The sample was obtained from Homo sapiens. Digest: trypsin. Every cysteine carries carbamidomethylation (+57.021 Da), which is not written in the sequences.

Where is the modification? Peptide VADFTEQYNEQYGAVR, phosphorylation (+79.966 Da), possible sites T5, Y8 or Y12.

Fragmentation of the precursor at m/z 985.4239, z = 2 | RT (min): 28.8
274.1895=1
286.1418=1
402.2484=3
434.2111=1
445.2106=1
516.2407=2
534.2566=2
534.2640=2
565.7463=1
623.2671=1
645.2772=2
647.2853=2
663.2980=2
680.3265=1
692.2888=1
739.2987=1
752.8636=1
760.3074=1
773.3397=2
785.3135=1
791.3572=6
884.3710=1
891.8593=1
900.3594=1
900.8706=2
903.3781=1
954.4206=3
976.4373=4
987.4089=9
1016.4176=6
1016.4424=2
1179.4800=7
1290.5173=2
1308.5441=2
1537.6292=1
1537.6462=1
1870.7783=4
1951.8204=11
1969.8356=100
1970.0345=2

It is Y12, and not Y8, that fits b8+ at 954.4206 and y8+ at 1016.4176. Modification at Y12 explains b7+ at 791.3572, b8+ at 954.4206 and y8+ at 1016.4176; modification at T5 does not. The site is Y12, and the peptide is written VADFTEQYNEQY[Phospho]GAVR.

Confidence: 0.99
Peak assignments: prec+ (1969.84), y9+ (1179.48), y8+ (1016.42), b7+ (791.36), y15+ (1870.78), y4+ (402.25), b8+ (954.42), b5-H2O+ (516.24), y5+ (645.28), b6+ (663.30), y10-NH3+ (1290.52), y6+ (773.34), b5+ (534.26), b11-NH3+ (1308.54), y12+ (1537.63), y7-H2O+ (884.37), y12-H2O++ (760.31), b3+ (286.14), y14-NH3++ (891.86), y2+ (274.19), y14++ (900.36)